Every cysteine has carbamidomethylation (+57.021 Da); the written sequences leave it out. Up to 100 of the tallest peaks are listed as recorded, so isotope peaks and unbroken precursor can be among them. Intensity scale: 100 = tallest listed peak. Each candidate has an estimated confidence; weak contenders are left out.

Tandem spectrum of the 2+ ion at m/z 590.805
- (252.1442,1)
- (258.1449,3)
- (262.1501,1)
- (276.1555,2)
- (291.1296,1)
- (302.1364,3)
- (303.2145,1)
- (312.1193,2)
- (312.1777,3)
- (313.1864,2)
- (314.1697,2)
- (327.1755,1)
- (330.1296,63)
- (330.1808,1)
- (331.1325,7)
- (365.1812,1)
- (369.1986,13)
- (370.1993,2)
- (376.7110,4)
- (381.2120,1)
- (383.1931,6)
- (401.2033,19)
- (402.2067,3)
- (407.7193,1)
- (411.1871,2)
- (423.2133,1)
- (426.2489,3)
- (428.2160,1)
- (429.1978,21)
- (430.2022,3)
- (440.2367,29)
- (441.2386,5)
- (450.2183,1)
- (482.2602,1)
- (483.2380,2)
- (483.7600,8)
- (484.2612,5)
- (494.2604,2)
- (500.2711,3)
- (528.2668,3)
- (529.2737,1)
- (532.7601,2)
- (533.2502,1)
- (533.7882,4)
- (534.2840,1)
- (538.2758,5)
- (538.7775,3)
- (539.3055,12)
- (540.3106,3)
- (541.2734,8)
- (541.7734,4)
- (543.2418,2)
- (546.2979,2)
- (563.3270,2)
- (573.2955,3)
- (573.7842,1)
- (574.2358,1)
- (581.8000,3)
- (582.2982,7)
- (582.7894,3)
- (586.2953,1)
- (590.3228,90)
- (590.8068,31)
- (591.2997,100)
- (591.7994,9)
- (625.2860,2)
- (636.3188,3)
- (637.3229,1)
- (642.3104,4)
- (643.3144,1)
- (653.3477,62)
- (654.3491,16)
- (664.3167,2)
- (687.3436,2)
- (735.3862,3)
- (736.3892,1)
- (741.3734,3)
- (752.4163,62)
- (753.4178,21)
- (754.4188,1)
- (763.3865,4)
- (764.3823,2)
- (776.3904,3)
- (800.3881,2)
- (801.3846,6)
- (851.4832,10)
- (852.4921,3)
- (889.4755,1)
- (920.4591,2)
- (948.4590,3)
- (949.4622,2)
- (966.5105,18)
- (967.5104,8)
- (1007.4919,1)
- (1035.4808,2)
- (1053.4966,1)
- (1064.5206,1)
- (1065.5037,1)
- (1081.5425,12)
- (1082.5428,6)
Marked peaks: a3 at 302.1364, b3-H2O at 312.1193, y2 at 312.1777, int(VVN) at 313.1864, int(DVV) at 314.1697, y6²⁺ at 327.1755, b3 at 330.1296, b3 iso1 at 331.1325, y3 at 369.1986, y3 iso1 at 370.1993, y7²⁺ at 376.7110, a4 at 401.2033, a4 iso1 at 402.2067, b4-H2O at 411.1871, y4-NH3 at 423.2133, y8²⁺ at 426.2489, int(DVVN) at 428.2160, b4 at 429.1978, b4 iso1 at 430.2022, y4 at 440.2367, y4 iso1 at 441.2386, y9²⁺ at 483.7600, y9²⁺ iso1 at 484.2612, a5 at 500.2711, b5 at 528.2668, b5 iso1 at 529.2737, y10-NH3²⁺ at 532.7601, y5 at 539.3055, y5 iso1 at 540.3106, y10²⁺ at 541.2734, y10²⁺ iso1 at 541.7734, p-H2O²⁺ at 581.8000, p-NH3²⁺ at 582.2982, p²⁺ at 590.8068, b6-NH3 at 625.2860, y6-NH3 at 636.3188, y6-NH3 iso1 at 637.3229, b6 at 642.3104, b6 iso1 at 643.3144, y6 at 653.3477, y6 iso1 at 654.3491, y7-NH3 at 735.3862, y7-NH3 iso1 at 736.3892, b7 at 741.3734, y7 at 752.4163, y7 iso1 at 753.4178, y7 iso2 at 754.4188, y8 at 851.4832, y8 iso1 at 852.4921, y9 at 966.5105, y9 iso1 at 967.5104, y10-NH3 at 1064.5206, y10 at 1081.5425, y10 iso1 at 1082.5428
Candidates, best first:
1) VDDVVNVAGHR	almost certain, 99%
Mods: none; Molecular formula: C49H81N17O17; Calculated mass: 1179.5996 Da; Explained intensity: 64%; Backbone bonds with an ion: 9 of 10; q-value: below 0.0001; Measured neutral mass: 1179.595 Da
Apparently also in the isolation window: DRSNLTNFSK, charge 2, m/z 591.30; its peaks: y3 at 381.2120, b5 at 586.2953, b6 at 687.3436, b7 at 801.3846, b8 at 948.4590, b9 at 1035.4808

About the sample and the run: The sample comes from Myxococcus xanthus. Recorded for this sample: material: cells; treatment: biotin 100 µM and cephalexin 35 µg/ml; time: 4 h; medium: 1% CTT liquid medium; extract: streptavidin enrichment of biotinylated proteins, on-bead tryptic digest. The proteins underwent trypsin digestion. Precursors were fragmented using HCD; instrument: Orbitrap Exploris 480.